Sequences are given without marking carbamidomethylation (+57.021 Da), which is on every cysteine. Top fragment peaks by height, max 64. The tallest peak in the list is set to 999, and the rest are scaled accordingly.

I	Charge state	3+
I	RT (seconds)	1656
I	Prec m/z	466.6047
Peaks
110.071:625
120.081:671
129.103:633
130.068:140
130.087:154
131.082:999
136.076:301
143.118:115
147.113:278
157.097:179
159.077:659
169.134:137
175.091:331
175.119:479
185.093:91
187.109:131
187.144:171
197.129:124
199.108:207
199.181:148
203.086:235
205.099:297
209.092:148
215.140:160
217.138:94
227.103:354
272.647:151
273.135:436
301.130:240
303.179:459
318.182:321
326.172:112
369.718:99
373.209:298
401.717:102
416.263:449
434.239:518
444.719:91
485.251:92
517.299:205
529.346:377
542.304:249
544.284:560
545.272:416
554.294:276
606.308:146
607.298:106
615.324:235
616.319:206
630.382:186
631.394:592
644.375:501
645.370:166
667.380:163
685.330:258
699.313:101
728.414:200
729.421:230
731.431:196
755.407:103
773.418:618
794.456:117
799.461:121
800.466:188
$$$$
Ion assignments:
- y1 +K, 147.113
- y4 +EQL, 517.299
- y5 +L, 630.382
- y6 +T, 731.431
- b5, 554.294
- b6 +L, 667.380
- y1-H2O, 129.103
- y1-NH3, 130.087
Candidate: KPQEALTLEQLK
Confidence in the match: good
Modified residues: none
Formula: C62H108N16O20
Calculated mass: 1396.7926 Da
Error: -0.2 ppm
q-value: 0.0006
Precursor neutral mass: 1396.792 Da
Order not shown by the fragments: K1-A5, E9-L11

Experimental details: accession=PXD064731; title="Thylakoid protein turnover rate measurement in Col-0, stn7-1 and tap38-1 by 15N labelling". Origin (species): Arabidopsis thaliana. Experimental condition: strain: Col-0; genotype: wild type; treatment: 15N metabolic labelling. Peptides were generated by digestion with trypsin. Fragmentation was carried out by HCD, with Orbitrap Exploris 240 as the instrument.